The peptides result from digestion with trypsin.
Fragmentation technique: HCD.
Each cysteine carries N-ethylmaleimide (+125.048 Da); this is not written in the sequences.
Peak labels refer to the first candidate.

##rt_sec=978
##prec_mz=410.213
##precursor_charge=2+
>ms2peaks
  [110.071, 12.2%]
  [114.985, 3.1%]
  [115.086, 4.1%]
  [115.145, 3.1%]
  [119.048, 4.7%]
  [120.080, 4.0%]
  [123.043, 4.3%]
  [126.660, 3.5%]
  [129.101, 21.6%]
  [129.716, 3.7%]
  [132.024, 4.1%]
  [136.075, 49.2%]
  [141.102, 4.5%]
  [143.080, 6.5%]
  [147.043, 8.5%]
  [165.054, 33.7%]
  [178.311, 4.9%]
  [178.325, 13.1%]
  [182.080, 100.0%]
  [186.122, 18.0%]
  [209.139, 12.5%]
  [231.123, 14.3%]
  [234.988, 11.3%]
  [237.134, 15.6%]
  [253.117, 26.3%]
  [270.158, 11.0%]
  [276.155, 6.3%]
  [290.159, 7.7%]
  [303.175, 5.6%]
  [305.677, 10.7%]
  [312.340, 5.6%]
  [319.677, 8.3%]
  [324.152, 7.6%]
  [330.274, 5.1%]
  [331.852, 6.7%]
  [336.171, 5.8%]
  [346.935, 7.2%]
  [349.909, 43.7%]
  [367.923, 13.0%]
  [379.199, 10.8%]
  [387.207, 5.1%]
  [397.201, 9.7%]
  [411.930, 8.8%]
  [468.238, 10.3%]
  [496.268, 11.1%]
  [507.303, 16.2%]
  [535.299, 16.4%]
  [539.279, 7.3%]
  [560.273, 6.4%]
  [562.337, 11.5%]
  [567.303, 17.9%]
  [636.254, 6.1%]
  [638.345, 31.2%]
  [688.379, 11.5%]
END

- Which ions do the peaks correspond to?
  m/z 182.08: y1+
m/z 253.12: y2+
m/z 324.15: y3+
m/z 560.27: y5+
m/z 688.38: y6+
m/z 397.20: b3+
m/z 496.27: b4+
m/z 567.30: b5+
m/z 638.35: b6+
m/z 319.68: b6++
m/z 379.20: b3-H2O+
m/z 115.09: internal-AA-CO
m/z 143.08: internal-AA
m/z 209.14: internal-HV-CO
m/z 237.13: internal-HV
m/z 110.07: imm. H
m/z 136.08: imm. Y

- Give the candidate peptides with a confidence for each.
  - MKHVAAY (99%)

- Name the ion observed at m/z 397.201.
  For m/z 397.201, the assignment is b3+: the first 3 residues (MKH), charge 1+.